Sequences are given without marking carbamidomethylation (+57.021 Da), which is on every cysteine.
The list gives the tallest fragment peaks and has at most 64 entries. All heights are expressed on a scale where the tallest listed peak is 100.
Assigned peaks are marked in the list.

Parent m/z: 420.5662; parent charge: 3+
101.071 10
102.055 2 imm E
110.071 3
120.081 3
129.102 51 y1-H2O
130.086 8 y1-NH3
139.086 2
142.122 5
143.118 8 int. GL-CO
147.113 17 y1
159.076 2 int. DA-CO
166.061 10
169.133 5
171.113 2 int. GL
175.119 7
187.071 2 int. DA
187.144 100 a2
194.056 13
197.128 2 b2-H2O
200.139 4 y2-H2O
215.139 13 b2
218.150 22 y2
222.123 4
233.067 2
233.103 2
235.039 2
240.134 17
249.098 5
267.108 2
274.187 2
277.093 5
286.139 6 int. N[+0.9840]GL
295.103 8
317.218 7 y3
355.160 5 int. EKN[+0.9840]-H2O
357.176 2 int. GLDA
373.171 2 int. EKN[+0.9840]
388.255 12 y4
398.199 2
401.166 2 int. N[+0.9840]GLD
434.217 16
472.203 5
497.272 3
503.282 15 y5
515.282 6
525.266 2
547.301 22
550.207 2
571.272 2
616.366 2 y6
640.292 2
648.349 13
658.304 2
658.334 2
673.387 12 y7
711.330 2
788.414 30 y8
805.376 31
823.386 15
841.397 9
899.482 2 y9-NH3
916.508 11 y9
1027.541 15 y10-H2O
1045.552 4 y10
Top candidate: TIEKN[+0.9840]GLDAVAK 0.99
Modified residues: deamidation on N5 | Monoisotopic mass: 1258.6769 Da | Share of listed intensity explained: 60% | Cleavages seen: 10 of 11 | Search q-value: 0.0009 | Measured neutral mass: 1258.677 Da | Residues whose order the peaks leave open: T1-I2

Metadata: Material from Nicotiana benthamiana was analysed. Experimental condition: material: leaf; extract: streptavidin-enriched biotinylated proteins; treatment: biotin labelling; method: Q Exactive HF, top7; pooled peak list. For digestion, trypsin was used. Processing: isotope clusters collapsed and converted to charge 1; other peaks left as measured.